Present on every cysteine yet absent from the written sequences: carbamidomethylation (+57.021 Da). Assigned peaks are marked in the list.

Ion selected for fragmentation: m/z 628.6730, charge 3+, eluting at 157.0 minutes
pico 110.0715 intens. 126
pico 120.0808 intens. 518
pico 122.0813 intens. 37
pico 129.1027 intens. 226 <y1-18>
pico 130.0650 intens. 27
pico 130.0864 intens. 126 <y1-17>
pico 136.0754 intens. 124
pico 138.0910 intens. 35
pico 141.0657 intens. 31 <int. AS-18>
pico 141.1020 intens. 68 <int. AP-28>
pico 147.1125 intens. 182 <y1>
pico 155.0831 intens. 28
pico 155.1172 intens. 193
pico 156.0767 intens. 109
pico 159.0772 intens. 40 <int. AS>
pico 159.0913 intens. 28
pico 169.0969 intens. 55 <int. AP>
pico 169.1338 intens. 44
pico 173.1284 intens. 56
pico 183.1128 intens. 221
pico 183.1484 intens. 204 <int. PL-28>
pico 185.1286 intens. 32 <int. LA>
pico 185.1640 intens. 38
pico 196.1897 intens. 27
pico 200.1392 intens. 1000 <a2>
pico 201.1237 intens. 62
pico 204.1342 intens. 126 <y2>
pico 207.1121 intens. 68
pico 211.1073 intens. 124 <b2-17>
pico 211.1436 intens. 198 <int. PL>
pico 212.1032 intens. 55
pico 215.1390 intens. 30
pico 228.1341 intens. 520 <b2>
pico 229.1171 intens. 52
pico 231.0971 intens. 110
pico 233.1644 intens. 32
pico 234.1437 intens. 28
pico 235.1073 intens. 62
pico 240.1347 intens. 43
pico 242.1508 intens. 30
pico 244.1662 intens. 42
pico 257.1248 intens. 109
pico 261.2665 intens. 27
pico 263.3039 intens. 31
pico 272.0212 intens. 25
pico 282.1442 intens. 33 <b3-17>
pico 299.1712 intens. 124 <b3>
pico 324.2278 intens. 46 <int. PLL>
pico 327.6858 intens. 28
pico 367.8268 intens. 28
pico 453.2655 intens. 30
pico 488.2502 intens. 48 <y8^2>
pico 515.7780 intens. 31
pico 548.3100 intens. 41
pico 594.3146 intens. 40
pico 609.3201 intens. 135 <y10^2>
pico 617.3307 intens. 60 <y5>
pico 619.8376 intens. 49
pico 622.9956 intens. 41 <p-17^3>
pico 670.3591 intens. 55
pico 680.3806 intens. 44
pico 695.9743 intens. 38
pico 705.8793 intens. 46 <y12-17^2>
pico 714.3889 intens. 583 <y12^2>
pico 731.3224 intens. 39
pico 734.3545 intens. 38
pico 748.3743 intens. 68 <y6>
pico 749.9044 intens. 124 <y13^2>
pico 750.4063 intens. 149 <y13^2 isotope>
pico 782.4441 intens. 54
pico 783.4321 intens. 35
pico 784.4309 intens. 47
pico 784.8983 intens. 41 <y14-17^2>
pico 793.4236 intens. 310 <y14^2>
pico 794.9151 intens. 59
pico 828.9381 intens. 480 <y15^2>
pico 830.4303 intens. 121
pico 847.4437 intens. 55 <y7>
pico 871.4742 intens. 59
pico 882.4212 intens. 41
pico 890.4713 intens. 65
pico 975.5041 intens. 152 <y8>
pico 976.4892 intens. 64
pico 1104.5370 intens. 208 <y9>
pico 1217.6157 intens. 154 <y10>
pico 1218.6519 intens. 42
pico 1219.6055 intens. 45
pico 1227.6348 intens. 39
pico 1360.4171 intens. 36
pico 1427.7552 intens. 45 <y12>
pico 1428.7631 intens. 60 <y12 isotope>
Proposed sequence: NLASAPLLEQVMRQEGK
Match confidence: 99%
PTMs: none | Chemical formula: C80H138N24O26S | Precursor error: +2.0 ppm | Bonds covered: 12 of 16 | Protein: Sterol 26-hydroxylase, mitochondrial (CYP27A1, Q02318) | Protein's organism: Homo sapiens | Stretches of unproven order: N1-L2, P6-L7, R13-E15

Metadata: The sample was obtained from Homo sapiens. Conditions of this sample: method: Q Exactive, LC-MS/MS. Fragmentation was done with HCD.